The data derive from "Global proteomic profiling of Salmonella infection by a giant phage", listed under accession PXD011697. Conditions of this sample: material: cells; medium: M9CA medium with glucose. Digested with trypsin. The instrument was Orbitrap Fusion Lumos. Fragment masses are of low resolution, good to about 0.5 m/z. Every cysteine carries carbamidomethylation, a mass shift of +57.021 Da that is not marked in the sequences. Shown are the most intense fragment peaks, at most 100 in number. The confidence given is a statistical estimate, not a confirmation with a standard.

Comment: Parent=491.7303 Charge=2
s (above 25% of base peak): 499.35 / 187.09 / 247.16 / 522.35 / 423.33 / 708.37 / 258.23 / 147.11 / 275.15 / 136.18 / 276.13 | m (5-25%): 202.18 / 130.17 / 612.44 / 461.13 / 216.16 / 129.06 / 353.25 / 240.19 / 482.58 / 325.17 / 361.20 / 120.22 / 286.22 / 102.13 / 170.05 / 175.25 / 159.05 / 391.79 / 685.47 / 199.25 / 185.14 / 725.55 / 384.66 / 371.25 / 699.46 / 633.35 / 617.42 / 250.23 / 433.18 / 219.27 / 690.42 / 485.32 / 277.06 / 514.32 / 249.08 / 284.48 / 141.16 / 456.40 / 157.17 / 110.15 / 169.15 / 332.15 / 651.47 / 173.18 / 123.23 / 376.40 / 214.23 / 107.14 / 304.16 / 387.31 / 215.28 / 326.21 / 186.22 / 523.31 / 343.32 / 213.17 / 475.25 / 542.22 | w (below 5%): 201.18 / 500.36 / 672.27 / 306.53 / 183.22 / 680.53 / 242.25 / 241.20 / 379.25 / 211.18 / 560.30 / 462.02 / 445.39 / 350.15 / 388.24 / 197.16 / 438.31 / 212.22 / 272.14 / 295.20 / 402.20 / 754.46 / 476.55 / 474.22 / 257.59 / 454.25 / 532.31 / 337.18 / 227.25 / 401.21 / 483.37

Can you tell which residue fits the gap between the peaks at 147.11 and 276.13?
Observed 129.02, residue mass 129.04, matched to glutamate (E).

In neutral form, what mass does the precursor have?
Applying (m/z − 1.00728) × 2 yields 981.446 Da.

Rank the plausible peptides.
[Gln->pyro-Glu]-QYGEVFEK
Confidence in the match: 0.99
Also possible: -

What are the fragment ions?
{"247.16": "a2", "522.35": "y4", "423.33": "y3", "708.37": "y6", "147.11": "y1", "275.15": "b2", "136.18": "Y immonium", "276.13": "y2", "461.13": "b4", "129.06": "y1-H2O", "120.22": "F immonium", "633.35": "y5-H2O", "433.18": "a4", "332.15": "b3", "304.16": "a3", "523.31": "y4 isotope", "542.22": "b5-H2O", "560.30": "b5", "462.02": "b4 isotope"}

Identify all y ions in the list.
y1, y2, y3, y4 and y6.

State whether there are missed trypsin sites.
No.